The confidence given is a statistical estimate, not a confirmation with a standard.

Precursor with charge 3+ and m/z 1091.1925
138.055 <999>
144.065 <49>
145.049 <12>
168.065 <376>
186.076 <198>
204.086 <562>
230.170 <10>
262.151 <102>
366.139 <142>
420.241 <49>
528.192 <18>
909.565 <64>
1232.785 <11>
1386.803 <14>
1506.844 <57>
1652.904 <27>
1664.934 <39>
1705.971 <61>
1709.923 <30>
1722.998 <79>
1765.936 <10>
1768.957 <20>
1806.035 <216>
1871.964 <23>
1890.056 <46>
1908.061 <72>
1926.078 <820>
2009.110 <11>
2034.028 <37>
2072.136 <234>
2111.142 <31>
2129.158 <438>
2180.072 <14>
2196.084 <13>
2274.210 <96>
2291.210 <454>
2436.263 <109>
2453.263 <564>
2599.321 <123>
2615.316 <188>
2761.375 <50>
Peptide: (tmtpro)-DGK(tmtpro)PLLNDSR with an N-glycan of about 1549 Da, composition not settled - 0.90
Labelled peaks:
138.055	HexNAc fragment oxonium
1926.078	Y1
2453.263	Y4
204.086	HexNAc oxonium
2291.210	Y3
2129.158	Y2
168.065	HexNAc-2H2O oxonium
186.076	HexNAc-H2O oxonium
2615.316	Y5
366.139	HexHexNAc oxonium
262.151	y2
1722.998	Y0
909.565	b3
420.241	b1
144.065	HexNAc fragment oxonium
528.192	Hex2HexNAc oxonium
1232.785	b6

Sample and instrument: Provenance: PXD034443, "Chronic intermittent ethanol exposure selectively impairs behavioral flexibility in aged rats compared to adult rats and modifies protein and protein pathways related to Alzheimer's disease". Species sampled: Rattus norvegicus. Sample conditions: material: hippocampus; time: aged (70 weeks old at start); tmt mix: ethanol gavage and water gavage rats; fraction: 23. The digestion used trypsin. Mass spectrometer used: Q Exactive HF.